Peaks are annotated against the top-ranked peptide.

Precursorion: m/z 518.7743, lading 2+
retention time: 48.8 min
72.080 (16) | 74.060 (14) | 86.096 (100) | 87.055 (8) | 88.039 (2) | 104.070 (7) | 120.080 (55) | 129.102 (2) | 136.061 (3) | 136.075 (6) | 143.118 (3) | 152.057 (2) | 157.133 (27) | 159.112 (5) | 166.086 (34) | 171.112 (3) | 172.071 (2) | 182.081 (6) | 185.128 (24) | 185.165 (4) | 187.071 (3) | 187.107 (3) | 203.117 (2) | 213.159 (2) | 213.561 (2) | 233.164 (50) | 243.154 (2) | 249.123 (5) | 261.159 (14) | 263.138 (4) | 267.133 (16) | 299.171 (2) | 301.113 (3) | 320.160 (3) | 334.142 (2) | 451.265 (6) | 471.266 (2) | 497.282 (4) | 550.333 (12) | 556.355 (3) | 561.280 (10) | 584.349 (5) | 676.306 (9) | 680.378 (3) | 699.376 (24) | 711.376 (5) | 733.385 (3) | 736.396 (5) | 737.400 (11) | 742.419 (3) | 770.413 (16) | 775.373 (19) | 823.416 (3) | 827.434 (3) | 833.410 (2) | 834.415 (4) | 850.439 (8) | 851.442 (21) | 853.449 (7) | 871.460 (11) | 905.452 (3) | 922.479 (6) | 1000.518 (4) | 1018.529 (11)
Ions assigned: 166.086 = y1 +F, 267.133 = y2 +T, 850.439 = y7, 187.107 = b2 +SV, 471.266 = b4 +RQ, 584.349 = b5 +I, 699.376 = b6 +D, 770.413 = b7 +A, 871.460 = b8 +T, 249.123 = y2-H2O, 320.160 = y3-H2O, 833.410 = y7-NH3, 853.449 = b8-H2O, 159.112 = a2, 556.355 = a5, 742.419 = a7, 187.071 = internal-DA, 72.080 = immonium V, 74.060 = immonium T, 86.096 = immonium L/I, 88.039 = immonium D, 120.080 = immonium F
Peptide call: SVRQIDATF (0.99)
Calculated monoisotopic mass: 1035.5349 Da
Intensity explained: 51%
Protein match: Protein phosphatase 1 regulatory subunit 7 (PPP1R7, Q15435)
Protein positions: 349-357
Order taken from the database: S1-V2, R3-Q4

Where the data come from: Species listed for the study: Homo sapiens and Human immunodeficiency virus 1. Conditions of this sample: strain: CD4.221-C*12:02; material: B lymphoblastoid cells; treatment: HIV-1 NL4-3 infection; genotype: virus wild type; time: 3 days post infection; extract: HLA class I peptides (W6/32 immunoprecipitation); fraction: even fraction pool. Proteolytic digestion was not part of the sample preparation. MS instrument: Q Exactive HF.